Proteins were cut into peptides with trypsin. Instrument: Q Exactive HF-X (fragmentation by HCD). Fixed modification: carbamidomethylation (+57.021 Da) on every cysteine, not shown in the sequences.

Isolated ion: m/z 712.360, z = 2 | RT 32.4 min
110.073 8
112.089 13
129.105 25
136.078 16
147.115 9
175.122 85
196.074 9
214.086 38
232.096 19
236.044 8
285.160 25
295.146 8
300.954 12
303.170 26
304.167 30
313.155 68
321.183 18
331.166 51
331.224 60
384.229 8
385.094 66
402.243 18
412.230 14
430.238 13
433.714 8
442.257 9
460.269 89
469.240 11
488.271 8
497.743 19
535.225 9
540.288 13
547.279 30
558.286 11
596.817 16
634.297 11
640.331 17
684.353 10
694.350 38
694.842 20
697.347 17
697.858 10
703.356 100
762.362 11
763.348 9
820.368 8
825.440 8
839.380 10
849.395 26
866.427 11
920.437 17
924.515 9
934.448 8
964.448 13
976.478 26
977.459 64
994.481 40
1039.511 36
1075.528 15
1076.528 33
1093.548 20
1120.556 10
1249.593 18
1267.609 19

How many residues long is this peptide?
Peptide length = 14 residues.

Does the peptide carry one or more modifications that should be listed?
Negative.

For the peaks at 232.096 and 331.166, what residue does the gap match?
The difference is 99.070, which corresponds to valine (V), residue mass 99.068.

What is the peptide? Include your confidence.
GSSVVGASGFDERR
Confidence: 0.99

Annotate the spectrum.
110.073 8 none
112.089 13 Imm-R-NH3
129.105 25 none
136.078 16 none
147.115 9 none
175.122 85 y1
196.074 9 none
214.086 38 b3-H2O
232.096 19 b3
236.044 8 none
285.160 25 none
295.146 8 none
300.954 12 none
303.170 26 a4
304.167 30 none
313.155 68 b4-H2O
321.183 18 none
331.166 51 b4
331.224 60 y2
384.229 8 none
385.094 66 none
402.243 18 none
412.230 14 b5-H2O
430.238 13 b5
433.714 8 y7++
442.257 9 y3-H2O
460.269 89 y3
469.240 11 b6-H2O
488.271 8 none
497.743 19 y9++
535.225 9 none
540.288 13 b7-H2O
547.279 30 y10++
558.286 11 b7
596.817 16 y11++
634.297 11 none
640.331 17 y12++
684.353 10 none
694.350 38 none
694.842 20 none
697.347 17 none
697.858 10 none
703.356 100 precursor-H2O++
762.362 11 y6-NH3
763.348 9 none
820.368 8 none
825.440 8 none
839.380 10 none
849.395 26 y7-NH3
866.427 11 y7
920.437 17 y8-NH3
924.515 9 none
934.448 8 none
964.448 13 b11
976.478 26 y9-H2O
977.459 64 y9-NH3
994.481 40 y9
1039.511 36 none
1075.528 15 y10-H2O
1076.528 33 y10-NH3
1093.548 20 y10
1120.556 10 none
1249.593 18 b13
1267.609 19 none

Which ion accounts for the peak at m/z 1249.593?
Ion: b13. m/z: 1249.593. Corresponds to the first 13 residues (GSSVVGASGFDER), charge 1+.

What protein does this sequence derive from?
Putative NAD-disulfide oxidoreductase (BTBSAS_220014, A0A2X0S4Y5, Brochothrix thermosphacta), residues 261 to 274; number of other genes with the same peptide: 1.

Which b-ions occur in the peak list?
b3, b4, b5, b7, b11 and b13.